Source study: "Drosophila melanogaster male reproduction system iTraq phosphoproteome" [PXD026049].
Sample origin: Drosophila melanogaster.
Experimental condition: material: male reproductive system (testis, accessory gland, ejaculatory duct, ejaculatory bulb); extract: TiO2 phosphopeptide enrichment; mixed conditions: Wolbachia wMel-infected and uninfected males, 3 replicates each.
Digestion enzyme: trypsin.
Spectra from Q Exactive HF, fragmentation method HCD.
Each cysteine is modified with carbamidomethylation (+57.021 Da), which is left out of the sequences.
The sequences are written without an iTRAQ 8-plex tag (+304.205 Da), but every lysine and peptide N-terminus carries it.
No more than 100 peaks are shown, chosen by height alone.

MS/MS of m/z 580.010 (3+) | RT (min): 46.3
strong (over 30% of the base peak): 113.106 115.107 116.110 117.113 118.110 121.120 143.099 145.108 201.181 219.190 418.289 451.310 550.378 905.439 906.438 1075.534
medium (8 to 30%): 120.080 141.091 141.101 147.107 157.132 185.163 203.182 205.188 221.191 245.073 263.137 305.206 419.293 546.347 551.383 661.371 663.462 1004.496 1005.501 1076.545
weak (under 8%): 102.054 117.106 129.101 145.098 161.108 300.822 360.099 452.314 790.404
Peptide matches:
* LQDEDVAIVK, probability 99%
Chemical formula: C63[13C]14H132N18[15N]2O24
Monoisotopic mass: 1737.0134 Da
Matched intensity: 76%
Bond coverage: 9 of 9
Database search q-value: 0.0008
Measured neutral mass: 1737.008 Da
Order not fixed by the main ion series: none
What each peak is: 102.054 -> Imm-E, 113.106 -> reporter, 115.107 -> reporter, 116.110 -> reporter, 117.106 -> reporter, 117.113 -> reporter, 118.110 -> reporter, 121.120 -> reporter, 245.073 -> DE internal, 305.206 -> intact tag, 360.099 -> DED internal, 418.289 -> b1, 419.293 -> b1 M+1, 451.310 -> y1, 452.314 -> y1 M+1, 546.347 -> b2, 550.378 -> y2, 551.383 -> y2 M+1, 661.371 -> b3, 663.462 -> y3, 790.404 -> b4, 905.439 -> b5, 906.438 -> b5 M+1, 1004.496 -> b6, 1005.501 -> b6 M+1, 1075.534 -> b7, 1076.545 -> b7 M+1